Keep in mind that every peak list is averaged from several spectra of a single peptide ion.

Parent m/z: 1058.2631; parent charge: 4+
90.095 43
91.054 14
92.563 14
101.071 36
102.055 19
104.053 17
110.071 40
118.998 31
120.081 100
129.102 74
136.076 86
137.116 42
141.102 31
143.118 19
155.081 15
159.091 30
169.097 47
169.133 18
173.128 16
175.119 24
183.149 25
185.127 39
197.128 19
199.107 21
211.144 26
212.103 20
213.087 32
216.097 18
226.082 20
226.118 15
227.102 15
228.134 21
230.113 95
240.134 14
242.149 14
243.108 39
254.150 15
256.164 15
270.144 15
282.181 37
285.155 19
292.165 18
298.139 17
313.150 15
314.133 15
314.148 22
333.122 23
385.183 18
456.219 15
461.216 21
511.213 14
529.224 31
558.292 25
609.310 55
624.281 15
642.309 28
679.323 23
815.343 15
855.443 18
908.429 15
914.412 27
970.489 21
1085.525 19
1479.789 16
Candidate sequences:
1. NQAAAMGGNVIYGISSPSQGMLSSFVPTDSQIIGQVYKCPN - high
Elemental formula: C183H289N49O60S3; Matched intensity: 42%; Protein: Uncharacterized protein YjeI (yjeI, P0AF70); Organism: Escherichia coli; Stretches of unproven order: N1-Q2, M6-N9, I11-I33, G34-V36, P40-N41
Matched peaks: {"120.081": "immonium F", "230.113": "y2+", "136.076": "immonium Y", "243.108": "b2+", "101.071": "immonium Q", "213.087": "y2-NH3+", "529.224": "int(PTDSQ)", "642.309": "int(PTDSQI)", "914.412": "b10+", "333.122": "y3+", "314.148": "b3+", "461.216": "y4+", "212.103": "y2-H2O+", "226.082": "b2-NH3+", "285.155": "int(GQV)", "385.183": "b4+", "104.053": "immonium M", "314.133": "int(PTD)", "624.281": "y5+", "908.429": "y8+", "456.219": "b5+", "313.150": "int(PSQ)", "815.343": "b9+"}

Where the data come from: Source species: Escherichia coli. Fragmented by HCD.